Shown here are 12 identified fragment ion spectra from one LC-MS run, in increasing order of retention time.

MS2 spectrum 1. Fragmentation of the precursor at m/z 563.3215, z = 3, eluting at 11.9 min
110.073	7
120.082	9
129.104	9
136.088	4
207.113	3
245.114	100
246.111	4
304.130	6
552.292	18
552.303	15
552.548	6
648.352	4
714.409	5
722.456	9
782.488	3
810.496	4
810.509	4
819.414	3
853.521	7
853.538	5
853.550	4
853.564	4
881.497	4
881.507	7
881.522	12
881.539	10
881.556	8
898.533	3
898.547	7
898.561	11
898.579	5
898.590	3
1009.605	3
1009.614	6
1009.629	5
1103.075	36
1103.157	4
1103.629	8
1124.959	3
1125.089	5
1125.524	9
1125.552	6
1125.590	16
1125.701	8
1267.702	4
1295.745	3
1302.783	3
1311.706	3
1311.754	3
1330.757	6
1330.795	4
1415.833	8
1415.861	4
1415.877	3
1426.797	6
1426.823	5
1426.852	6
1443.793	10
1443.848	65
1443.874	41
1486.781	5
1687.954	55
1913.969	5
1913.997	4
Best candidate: KRLNINAAKSSFLPE
Match probability: 90%
Next best: -
Formula: C75H126N22O22
Error: +0.6 ppm
Protein match: Adenosine deaminase (ADA, P00813)
Species: Homo sapiens
Observed mass: 1686.943 Da
Order taken from the database: K1-A7, S10-F12, P14-E15
Ions assigned: 245.114 (y2), 810.496 (b7), 881.539 (b8), 1009.629 (b9), 1330.757 (b12), 1443.848 (b13), 1426.823 (b13-NH3), 853.538 (a8), 1415.861 (a13), 1687.954 (precursor), 120.082 (immonium F)

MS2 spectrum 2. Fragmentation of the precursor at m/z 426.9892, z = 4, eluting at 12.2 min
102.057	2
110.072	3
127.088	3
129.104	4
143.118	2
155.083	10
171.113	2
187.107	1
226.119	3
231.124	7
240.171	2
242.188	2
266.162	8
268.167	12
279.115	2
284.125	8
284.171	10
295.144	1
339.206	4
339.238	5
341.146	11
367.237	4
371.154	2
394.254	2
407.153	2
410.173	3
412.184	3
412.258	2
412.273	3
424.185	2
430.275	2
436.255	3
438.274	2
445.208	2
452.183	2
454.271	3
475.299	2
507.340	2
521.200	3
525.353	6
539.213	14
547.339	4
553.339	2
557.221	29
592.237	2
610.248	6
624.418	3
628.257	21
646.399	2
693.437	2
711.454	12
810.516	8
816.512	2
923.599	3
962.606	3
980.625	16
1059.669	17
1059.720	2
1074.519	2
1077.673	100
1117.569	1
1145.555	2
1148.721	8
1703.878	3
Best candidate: GPADSEAPGLVSVIKHK
Match probability: 98%
Next best: -
Formula: C75H125N21O24
Error: +4.1 ppm
Protein match: Protein FAM234A (FAM234A, Q9H0X4)
Species: Homo sapiens
Observed mass: 1703.928 Da
Order taken from the database: G1-P2, S5-E6, H16-K17
Ions assigned: 284.171 (y2), 412.273 (y3), 525.353 (y4), 624.418 (y5), 711.454 (y6), 810.516 (y7), 923.599 (y8), 980.625 (y9), 1077.673 (y10), 1148.721 (y11), 155.083 (b2), 226.119 (b3), 341.146 (b4), 557.221 (b6), 628.257 (b7), 129.104 (y1-H2O), 266.162 (y2-H2O), 394.254 (y3-H2O), 507.340 (y4-H2O), 693.437 (y6-H2O), 962.606 (y9-H2O), 1059.669 (y10-H2O), 410.173 (b5-H2O), 539.213 (b6-H2O), 610.248 (b7-H2O), 127.088 (a2), 143.118 (int(GL-CO)), 171.113 (int(GL)), 187.107 (int(VS)), 242.188 (int(IK)), 268.167 (int(PGL)), 284.125 (int(PAD)), 339.206 (int(APGL)), 367.237 (int(PGLV)), 371.154 (int(PADS)), 553.339 (int(PGLVSV)), 110.072 (immonium H)

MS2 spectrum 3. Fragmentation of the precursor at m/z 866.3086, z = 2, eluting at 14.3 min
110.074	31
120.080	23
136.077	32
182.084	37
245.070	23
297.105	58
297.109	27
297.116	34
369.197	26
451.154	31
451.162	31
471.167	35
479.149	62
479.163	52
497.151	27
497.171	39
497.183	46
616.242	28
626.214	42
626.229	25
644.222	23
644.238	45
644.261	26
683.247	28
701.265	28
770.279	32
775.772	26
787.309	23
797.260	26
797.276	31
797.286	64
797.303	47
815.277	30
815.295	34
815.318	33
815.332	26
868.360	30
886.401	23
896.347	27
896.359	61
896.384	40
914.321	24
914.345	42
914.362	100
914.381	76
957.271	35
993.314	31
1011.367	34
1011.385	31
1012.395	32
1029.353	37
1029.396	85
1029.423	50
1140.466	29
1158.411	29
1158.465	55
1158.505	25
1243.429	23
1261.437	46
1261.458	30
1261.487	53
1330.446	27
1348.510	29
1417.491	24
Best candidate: EDDHFGNVDECSSDY
Match probability: 99%
Next best: -
Formula: C70H94N18O32S
Error: +1.4 ppm
Protein match: Lysosome-associated membrane glycoprotein 3 (LAMP3, Q9UQV4)
Species: Homo sapiens
Observed mass: 1730.603 Da
Order taken from the database: E1-H4
Ions assigned: 182.084 (y1), 297.109 (y2), 471.167 (y4), 497.171 (b4), 644.238 (b5), 701.265 (b6), 815.295 (b7), 914.362 (b8), 1029.396 (b9), 1158.411 (b10), 1261.437 (b11), 775.772 (b14++), 479.149 (b4-H2O), 626.214 (b5-H2O), 683.247 (b6-H2O), 797.286 (b7-H2O), 896.359 (b8-H2O), 1011.385 (b9-H2O), 1243.429 (b11-H2O), 1330.446 (b12-H2O), 1417.491 (b13-H2O), 616.242 (a5), 110.074 (immonium H), 120.080 (immonium F), 136.077 (immonium Y), 1012.395 (b9-H2O isotope)

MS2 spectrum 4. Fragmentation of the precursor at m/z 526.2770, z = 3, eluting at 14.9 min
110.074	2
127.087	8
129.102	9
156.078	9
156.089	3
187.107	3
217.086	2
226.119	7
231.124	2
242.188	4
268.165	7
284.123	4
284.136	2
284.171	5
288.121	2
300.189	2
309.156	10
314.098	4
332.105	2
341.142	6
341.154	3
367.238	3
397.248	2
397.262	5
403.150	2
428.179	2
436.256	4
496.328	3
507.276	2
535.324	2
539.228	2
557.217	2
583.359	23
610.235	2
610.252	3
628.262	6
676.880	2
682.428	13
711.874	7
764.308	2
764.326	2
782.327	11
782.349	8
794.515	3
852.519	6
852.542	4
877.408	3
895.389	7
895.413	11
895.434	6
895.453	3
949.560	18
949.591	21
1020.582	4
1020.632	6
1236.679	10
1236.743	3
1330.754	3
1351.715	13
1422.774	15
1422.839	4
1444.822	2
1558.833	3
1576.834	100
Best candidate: GPADSEAPGLVSVIKH
Match probability: 90%
Next best: -
Formula: C69H113N19O23
Error: -10.5 ppm
Protein match: Protein FAM234A (FAM234A, Q9H0X4)
Species: Homo sapiens
Observed mass: 1575.809 Da
Order taken from the database: none
Ions assigned: 156.078 (y1), 284.171 (y2), 397.262 (y3), 496.328 (y4), 583.359 (y5), 682.428 (y6), 852.519 (y8), 949.591 (y9), 1020.632 (y10), 1236.679 (y12), 1351.715 (y13), 1422.774 (y14), 711.874 (y14++), 507.276 (y15+++), 226.119 (b3), 341.142 (b4), 428.179 (b5), 557.217 (b6), 628.262 (b7), 782.327 (b9), 895.413 (b10), 610.252 (b7-H2O), 764.326 (b9-H2O), 877.408 (b10-H2O), 127.087 (a2), 1576.834 (precursor), 187.107 (int(VS)), 242.188 (int(IK)), 268.165 (int(PGL)), 284.123 (int(PAD)), 288.121 (int(SEA)), 367.238 (int(PGLV)), 403.150 (int(ADSE)), 110.074 (immonium H)

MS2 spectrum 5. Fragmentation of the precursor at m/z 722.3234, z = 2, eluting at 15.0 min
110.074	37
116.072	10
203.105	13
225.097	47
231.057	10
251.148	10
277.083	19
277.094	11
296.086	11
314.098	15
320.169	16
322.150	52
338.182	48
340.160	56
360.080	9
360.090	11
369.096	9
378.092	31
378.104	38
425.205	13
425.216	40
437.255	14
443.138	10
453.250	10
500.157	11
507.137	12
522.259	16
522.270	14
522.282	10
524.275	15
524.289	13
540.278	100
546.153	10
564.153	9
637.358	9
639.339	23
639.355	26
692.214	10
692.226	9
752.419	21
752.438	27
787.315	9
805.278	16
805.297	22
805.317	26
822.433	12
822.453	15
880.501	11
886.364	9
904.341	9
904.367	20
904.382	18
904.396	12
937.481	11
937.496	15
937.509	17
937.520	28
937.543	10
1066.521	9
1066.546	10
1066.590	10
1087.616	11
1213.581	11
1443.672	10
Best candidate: DDM[Oxidation]EGQLVSIHSP
Match probability: 99%
Next best: -
Formula: C59H94N16O24S
Error: -1.7 ppm
Protein match: Low affinity immunoglobulin epsilon Fc receptor (FCER2, P06734)
Species: Homo sapiens
Observed mass: 1442.632 Da
Order taken from the database: none
Ions assigned: 116.072 (y1), 203.105 (y2), 340.160 (y3), 453.250 (y4), 540.278 (y5), 639.339 (y6), 752.438 (y7), 880.501 (y8), 937.509 (y9), 1066.546 (y10), 1213.581 (y11), 231.057 (b2), 378.092 (b3), 507.137 (b4), 564.153 (b5), 692.214 (b6), 805.297 (b7), 904.367 (b8), 322.150 (y3-H2O), 522.270 (y5-H2O), 314.098 (b3-CH4SO), 360.090 (b3-H2O), 443.138 (b4-CH4SO), 500.157 (b5-CH4SO), 546.153 (b5-H2O), 886.364 (b8-H2O), 225.097 (int(HS)), 251.148 (int(IH)), 277.083 (int(M[Oxidation]E)), 320.169 (int(SIH-H2O)), 338.182 (int(SIH)), 110.074 (immonium H)

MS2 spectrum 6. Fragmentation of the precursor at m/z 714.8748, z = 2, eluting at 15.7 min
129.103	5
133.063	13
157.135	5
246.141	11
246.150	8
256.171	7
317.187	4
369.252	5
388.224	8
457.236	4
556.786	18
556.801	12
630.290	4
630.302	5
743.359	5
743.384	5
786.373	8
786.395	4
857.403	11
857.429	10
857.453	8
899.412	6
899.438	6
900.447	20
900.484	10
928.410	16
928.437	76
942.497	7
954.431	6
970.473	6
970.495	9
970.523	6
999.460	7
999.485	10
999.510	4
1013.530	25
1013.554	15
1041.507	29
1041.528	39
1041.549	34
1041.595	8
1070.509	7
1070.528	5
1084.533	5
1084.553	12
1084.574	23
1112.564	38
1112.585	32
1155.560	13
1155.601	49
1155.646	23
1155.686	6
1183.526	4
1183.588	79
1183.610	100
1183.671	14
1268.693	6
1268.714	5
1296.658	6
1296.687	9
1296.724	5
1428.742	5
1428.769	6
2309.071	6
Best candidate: AASEDRLGGAIAAIN
Match probability: 99%
Next best: -
Formula: C59H101N19O22
Error: -1.3 ppm
Protein match: Glycosyltransferase 8 domain-containing protein 1 (GLT8D1, Q68CQ7)
Species: Homo sapiens
Observed mass: 1427.735 Da
Order taken from the database: A1-R6
Ions assigned: 133.063 (y1), 246.141 (y2), 317.187 (y3), 388.224 (y4), 630.290 (b6), 743.359 (b7), 857.403 (b9), 928.437 (b10), 1041.528 (b11), 1112.564 (b12), 556.786 (b12++), 1183.610 (b13), 1296.687 (b14), 900.447 (a10), 1013.530 (a11), 1084.574 (a12), 1155.601 (a13), 1268.693 (a14), 1428.742 (precursor)

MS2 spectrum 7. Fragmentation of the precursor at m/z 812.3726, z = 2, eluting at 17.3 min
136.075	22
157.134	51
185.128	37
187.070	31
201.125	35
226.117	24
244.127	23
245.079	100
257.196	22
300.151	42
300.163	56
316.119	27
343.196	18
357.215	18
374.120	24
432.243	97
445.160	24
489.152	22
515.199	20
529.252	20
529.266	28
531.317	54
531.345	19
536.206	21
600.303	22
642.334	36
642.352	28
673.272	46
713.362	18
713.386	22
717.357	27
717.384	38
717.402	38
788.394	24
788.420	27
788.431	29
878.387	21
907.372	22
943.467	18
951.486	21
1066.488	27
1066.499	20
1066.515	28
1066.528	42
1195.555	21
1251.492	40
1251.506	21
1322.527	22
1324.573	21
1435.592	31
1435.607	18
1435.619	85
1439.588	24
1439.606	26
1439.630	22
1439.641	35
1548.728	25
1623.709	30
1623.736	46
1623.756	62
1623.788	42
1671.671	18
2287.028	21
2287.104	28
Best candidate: IADEEDYAGEVKDLG
Match probability: 99%
Next best: -
Formula: C69H106N16O29
Error: -0.3 ppm
Protein match: Protein disulfide-isomerase A4 (PDIA4, P13667)
Species: Homo sapiens
Observed mass: 1622.731 Da
Order taken from the database: I1-A2, G9-E10, K12-D13
Ions assigned: 432.243 (y4), 531.317 (y5), 717.384 (y7), 788.420 (y8), 951.486 (y9), 1066.499 (y10), 1195.555 (y11), 1324.573 (y12), 1439.606 (y13), 185.128 (b2), 300.151 (b3), 673.272 (b6), 907.372 (b8), 1435.619 (b13), 1548.728 (b14), 642.352 (y6-H2O), 157.134 (a2), 1623.736 (precursor), 357.215 (int(EVK)), 374.120 (int(DEE)), 445.160 (int(ADEE)), 489.152 (int(DEED)), 136.075 (immonium Y)

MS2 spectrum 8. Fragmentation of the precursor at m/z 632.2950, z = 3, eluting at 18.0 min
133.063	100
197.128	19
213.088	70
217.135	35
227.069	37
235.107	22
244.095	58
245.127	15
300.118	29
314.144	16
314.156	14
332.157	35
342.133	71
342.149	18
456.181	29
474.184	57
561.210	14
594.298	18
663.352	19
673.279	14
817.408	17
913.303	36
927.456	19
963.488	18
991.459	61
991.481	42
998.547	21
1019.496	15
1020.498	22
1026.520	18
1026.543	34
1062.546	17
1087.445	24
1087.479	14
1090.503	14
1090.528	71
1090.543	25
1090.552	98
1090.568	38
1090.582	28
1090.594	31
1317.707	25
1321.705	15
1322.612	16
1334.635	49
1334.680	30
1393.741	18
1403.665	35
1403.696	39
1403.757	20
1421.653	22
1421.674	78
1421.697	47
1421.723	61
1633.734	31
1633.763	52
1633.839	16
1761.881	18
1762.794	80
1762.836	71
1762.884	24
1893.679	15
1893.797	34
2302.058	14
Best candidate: VPLGEM[Oxidation]RGYAPFSPDEN
Match probability: 99%
Next best: -
Formula: C83H123N21O28S
Error: +3.4 ppm
Protein match: Semaphorin-7A (SEMA7A, O75326)
Species: Homo sapiens
Observed mass: 1893.863 Da
Order taken from the database: V1-P2, L3-Y9, P14-D15
Ions assigned: 133.063 (y1), 474.184 (y4), 561.210 (y5), 197.128 (b2), 1019.496 (b9), 1090.528 (b10), 594.298 (b11++), 1334.635 (b12), 1421.697 (b13), 1633.763 (b15), 1762.794 (b16), 244.095 (y2-H2O), 456.181 (y4-H2O), 1403.665 (b13-H2O), 300.118 (int(SPD)), 332.157 (int(YAP)), 673.279 (int(PFSPDE))

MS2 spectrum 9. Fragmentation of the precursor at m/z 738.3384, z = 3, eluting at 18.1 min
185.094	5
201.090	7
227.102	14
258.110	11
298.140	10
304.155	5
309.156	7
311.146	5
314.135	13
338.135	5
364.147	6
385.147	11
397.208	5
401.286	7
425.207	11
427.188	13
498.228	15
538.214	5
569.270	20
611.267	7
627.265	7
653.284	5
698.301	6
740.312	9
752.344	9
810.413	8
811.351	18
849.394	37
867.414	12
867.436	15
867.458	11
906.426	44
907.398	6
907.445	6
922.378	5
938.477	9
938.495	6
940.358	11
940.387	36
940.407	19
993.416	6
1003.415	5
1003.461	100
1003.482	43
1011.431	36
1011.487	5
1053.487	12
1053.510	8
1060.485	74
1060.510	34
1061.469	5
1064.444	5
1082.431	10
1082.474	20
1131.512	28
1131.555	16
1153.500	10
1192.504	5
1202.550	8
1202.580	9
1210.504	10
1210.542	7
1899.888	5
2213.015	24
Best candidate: EPSPSEEPSASEEPYTPSPPV
Match probability: 90%
Next best: -
Formula: C96H141N21O39
Error: +10.8 ppm
Protein match: Aggrecan core protein (ACAN, P16112)
Species: Homo sapiens
Observed mass: 2211.993 Da
Order taken from the database: E1-P2, P4-S5, E7-S9, S11-V21
Ions assigned: 1202.550 (y11), 227.102 (b2), 314.135 (b3), 498.228 (b5), 627.265 (b6), 940.387 (b9), 1011.431 (b10), 922.378 (b9-H2O), 993.416 (b10-H2O)

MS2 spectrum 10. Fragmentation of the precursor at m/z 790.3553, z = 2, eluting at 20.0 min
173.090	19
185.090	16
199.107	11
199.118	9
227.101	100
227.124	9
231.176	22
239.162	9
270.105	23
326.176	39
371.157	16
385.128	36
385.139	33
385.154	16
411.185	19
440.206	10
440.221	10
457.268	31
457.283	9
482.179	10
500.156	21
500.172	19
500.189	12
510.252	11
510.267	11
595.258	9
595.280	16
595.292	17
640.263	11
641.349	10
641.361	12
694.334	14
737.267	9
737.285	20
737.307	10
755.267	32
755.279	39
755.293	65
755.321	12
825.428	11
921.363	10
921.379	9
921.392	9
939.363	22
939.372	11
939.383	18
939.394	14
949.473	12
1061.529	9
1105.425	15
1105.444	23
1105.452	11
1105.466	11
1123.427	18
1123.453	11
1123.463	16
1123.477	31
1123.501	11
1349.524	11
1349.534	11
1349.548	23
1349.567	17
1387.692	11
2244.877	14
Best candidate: DPGDDPGTPSPSPEVI
Match probability: 90%
Next best: -
Formula: C67H102N16O28
Error: -5.6 ppm
Protein match: GEM-interacting protein (GMIP, Q9P107)
Species: Homo sapiens
Observed mass: 1578.696 Da
Order taken from the database: D1-G3, P6-T8, P9-S10, P11-S12, P13-E14, V15-I16
Ions assigned: 457.268 (y4), 641.349 (y6), 825.428 (y8), 270.105 (b3), 385.139 (b4), 500.156 (b5), 755.279 (b8), 939.372 (b10), 1123.453 (b12), 1349.548 (b14), 737.267 (b8-H2O), 921.363 (b10-H2O), 1105.444 (b12-H2O), 185.090 (a2), 371.157 (int(DPGT)), 411.185 (int(PSPE)), 510.252 (int(PSPEV))

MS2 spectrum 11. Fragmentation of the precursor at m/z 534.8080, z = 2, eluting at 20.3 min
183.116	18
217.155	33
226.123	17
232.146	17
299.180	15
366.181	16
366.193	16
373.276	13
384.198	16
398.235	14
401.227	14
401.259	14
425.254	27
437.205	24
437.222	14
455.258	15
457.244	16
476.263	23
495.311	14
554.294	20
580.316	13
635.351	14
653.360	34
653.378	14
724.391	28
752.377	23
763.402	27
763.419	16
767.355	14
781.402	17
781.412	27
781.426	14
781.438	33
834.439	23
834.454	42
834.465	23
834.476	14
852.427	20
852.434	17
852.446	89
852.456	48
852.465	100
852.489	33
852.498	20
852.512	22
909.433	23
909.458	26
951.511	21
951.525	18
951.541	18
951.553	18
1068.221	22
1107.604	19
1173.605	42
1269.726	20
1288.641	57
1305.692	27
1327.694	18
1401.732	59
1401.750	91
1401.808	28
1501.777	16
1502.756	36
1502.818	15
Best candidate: TGPGAAVVAGAVV
Match probability: 99%
Next best: -
Formula: C47H81N13O15
Error: +3.7 ppm
Protein match: Endothelial cell-selective adhesion molecule (ESAM, Q96AP7)
Species: Homo sapiens
Observed mass: 1067.601 Da
Order taken from the database: T1-V7
Ions assigned: 217.155 (y2), 554.294 (b7), 653.360 (b8), 724.391 (b9), 781.426 (b10), 852.456 (b11), 951.525 (b12), 366.181 (b5-H2O), 635.351 (b8-H2O), 763.402 (b10-H2O), 834.454 (b11-H2O)

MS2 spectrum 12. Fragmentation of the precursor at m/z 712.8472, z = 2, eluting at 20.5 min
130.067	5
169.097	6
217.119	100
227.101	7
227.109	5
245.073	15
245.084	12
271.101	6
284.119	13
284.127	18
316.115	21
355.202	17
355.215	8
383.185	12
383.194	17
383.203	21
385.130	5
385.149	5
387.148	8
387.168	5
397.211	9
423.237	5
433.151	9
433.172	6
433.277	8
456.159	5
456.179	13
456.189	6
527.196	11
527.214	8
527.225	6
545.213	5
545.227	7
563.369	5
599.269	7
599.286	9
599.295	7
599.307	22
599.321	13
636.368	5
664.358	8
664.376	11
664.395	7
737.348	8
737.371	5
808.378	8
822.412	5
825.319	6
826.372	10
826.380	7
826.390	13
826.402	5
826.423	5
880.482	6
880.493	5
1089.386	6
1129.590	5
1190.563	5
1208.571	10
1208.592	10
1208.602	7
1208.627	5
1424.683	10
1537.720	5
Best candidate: DEAASAPAIPEGVPT
Match probability: 90%
Next best: -
Formula: C61H97N15O24
Error: -2.3 ppm
Protein match: Charged multivesicular body protein 5 (CHMP5, Q9NZZ3)
Species: Homo sapiens
Observed mass: 1423.680 Da
Order taken from the database: D1-E2, S5-A6, P7-I9, P10-V13, P14-T15
Ions assigned: 217.119 (y2), 599.307 (y6), 880.482 (y9), 245.073 (b2), 316.115 (b3), 387.148 (b4), 545.227 (b6), 826.390 (b9), 1208.571 (b13), 355.202 (y4-H2O), 456.179 (b5-H2O), 527.214 (b6-H2O), 808.378 (b9-H2O), 1190.563 (b13-H2O), 284.127 (int(PEG)), 383.194 (int(PEGV)), 397.211 (int(IPEG))

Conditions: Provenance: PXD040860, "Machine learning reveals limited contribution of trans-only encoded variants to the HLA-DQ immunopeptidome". Source organism: Homo sapiens. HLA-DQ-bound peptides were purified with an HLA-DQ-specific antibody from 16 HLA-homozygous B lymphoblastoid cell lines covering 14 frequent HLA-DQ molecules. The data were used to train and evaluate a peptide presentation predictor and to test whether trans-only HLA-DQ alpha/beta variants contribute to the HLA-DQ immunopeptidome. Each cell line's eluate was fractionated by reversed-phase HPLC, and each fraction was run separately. Experimental condition: run type: fraction series; strain: IHW09090; material: HLA-homozygous B lymphoblastoid cells; medium: RPMI with 15% fetal bovine serum and sodium pyruvate; extract: HLA-DQ-bound peptides (SPVL3 antibody affinity eluate); fraction: RP-HPLC fraction 20. Enzyme: none (no digestion step). Acquisition was done on TripleTOF 5600.